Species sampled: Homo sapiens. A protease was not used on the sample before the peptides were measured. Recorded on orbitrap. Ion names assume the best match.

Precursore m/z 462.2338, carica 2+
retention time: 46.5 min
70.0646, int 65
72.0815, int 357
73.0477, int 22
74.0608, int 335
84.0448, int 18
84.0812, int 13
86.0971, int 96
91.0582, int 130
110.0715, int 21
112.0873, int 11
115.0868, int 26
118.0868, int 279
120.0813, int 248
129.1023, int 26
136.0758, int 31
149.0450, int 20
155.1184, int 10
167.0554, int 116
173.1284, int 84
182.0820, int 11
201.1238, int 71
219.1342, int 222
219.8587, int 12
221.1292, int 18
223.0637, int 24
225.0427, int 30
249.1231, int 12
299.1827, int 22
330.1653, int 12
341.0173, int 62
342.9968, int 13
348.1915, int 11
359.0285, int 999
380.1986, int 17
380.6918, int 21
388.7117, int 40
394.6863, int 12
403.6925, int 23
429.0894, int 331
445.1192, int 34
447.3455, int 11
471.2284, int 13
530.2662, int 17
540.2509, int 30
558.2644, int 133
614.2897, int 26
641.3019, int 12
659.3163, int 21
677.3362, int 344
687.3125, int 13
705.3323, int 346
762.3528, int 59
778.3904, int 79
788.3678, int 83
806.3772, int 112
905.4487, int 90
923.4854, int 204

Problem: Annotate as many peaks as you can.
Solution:
mz,ion
118.0868,y_1
219.1342,y_2
299.1827,b_3
471.2284,b_5
558.2644,b_6
705.3323,b_7
806.3772,b_8
403.6925,b_8^2
201.1238,y_2-H2O
348.1915,y_3-H2O
540.2509,b_6-H2O
687.3125,b_7-H2O
788.3678,b_8-H2O
394.6863,b_8-H2O^2
115.0868,a_2
530.2662,a_6
677.3362,a_7
778.3904,a_8
72.0815,immonium V
74.0608,immonium T
112.0873,immonium R-NH3
120.0813,immonium F

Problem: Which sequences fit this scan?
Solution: AARDGSFTV (prob. 0.99)